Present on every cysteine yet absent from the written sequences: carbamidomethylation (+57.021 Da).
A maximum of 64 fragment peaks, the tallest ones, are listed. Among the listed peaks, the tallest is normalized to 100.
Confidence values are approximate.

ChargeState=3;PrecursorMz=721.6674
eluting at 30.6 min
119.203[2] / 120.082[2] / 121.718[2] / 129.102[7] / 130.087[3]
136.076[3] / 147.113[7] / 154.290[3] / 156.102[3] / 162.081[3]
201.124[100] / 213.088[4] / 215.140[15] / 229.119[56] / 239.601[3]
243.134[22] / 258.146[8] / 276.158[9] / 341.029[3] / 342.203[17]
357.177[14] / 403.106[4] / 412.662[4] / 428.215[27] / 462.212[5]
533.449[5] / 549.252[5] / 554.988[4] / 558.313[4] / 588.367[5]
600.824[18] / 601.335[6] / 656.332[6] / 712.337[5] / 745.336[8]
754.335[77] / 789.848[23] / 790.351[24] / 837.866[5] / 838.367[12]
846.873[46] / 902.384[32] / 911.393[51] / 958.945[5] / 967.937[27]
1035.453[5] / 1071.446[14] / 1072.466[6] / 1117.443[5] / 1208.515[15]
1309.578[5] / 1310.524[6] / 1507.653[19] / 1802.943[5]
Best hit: DIIENAPTTHTEEYSGEEK
Probability correct: 99%
Could also be: n/a
Calculated mass: 2161.9651 Da
Matched intensity: 87%
Protein: Protein arginine N-methyltransferase 5 (PRMT5, O14744)
Measured neutral mass: 2161.980 Da
Fragment annotation: y1+ = 147.113, y2+ = 276.158, y4+ = 462.212, y5+ = 549.252, y9+ = 1071.446, y10+ = 1208.515, y11+ = 1309.578, y13+ = 1507.653, y13++ = 754.335, y14++ = 789.848, y15++ = 846.873, y16++ = 911.393, y17++ = 967.937, b2+ = 229.119, b3+ = 342.203, b6+ = 656.332, y1-H2O+ = 129.102, y1-NH3+ = 130.087, y2-H2O+ = 258.146, y7-NH3++ = 412.662, y13-H2O++ = 745.336, y15-H2O++ = 837.866, y15-NH3++ = 838.367, y16-H2O++ = 902.384, y17-H2O++ = 958.945, a2+ = 201.124, int(IE-CO) = 215.140, int(IE) = 243.134, int(IEN) = 357.177, int(IENA) = 428.215, immonium Y = 136.076, y14++ 13C = 790.351

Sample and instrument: Source organism: Homo sapiens. Fragmentation technique: HCD.